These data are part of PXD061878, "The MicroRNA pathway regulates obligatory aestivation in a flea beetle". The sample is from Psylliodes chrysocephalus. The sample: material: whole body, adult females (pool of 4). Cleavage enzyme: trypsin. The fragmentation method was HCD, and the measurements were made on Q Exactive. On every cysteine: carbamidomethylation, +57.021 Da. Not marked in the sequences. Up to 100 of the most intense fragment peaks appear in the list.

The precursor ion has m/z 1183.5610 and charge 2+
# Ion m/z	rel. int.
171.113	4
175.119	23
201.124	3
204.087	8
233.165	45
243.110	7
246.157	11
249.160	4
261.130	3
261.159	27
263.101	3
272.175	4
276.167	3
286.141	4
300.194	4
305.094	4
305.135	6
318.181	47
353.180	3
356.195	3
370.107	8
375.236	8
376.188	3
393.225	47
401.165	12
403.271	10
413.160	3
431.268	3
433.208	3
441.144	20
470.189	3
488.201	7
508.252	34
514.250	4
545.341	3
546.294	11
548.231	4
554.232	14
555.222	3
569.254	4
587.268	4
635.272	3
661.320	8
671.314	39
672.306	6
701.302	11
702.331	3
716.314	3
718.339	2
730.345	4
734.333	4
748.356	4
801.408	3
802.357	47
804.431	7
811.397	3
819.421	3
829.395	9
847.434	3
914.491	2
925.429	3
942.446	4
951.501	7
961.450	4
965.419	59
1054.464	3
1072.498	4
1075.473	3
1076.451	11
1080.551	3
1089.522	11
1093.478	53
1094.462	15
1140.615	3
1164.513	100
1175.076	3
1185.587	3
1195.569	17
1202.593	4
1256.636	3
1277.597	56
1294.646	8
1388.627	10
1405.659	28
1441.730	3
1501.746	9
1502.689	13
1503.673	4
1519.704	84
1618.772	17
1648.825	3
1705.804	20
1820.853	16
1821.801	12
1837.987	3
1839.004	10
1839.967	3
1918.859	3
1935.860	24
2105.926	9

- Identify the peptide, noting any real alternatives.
  FIGLDDSVNQLAQYMYDFAR
How sure: 99%
Other contenders: none in contention

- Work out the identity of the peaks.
  175.119 [y1] | 246.157 [y2] | 393.225 [y3] | 508.252 [y4] | 671.314 [y5] | 802.357 [y6] | 965.419 [y7] | 1093.478 [y8] | 1164.513 [y9] | 1277.597 [y10] | 1405.659 [y11] | 1519.704 [y12] | 1618.772 [y13] | 1705.804 [y14] | 1935.860 [y16] | 261.159 [b2] | 318.181 [b3] | 431.268 [b4] | 546.294 [b5] | 661.320 [b6] | 748.356 [b7] | 1089.522 [b10] | 1075.473 [y8-H2O] | 1076.451 [y8-NH3] | 1388.627 [y11-NH3] | 1502.689 [y12-NH3] | 730.345 [b7-H2O] | 1072.498 [b10-NH3] | 1185.587 [b11-NH3] | 233.165 [a2] | 403.271 [a4] | 171.113 [IG internal] | 243.110 [NQ internal] | 263.101 [DF internal] | 286.141 [GLD internal] | 356.195 [NQL internal] | 401.165 [GLDD internal]

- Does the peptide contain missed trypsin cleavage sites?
  Count: 0.

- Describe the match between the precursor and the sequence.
  Taking 1183.5597 as the calculated m/z, the error equals +1.1 ppm.

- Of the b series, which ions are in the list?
  b2, b3, b4, b5, b6, b7 and b10.

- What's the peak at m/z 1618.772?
  The peak at m/z 1618.772 belongs to y13, i.e. the last 13 residues (VNQLAQYMYDFAR), charge 1+.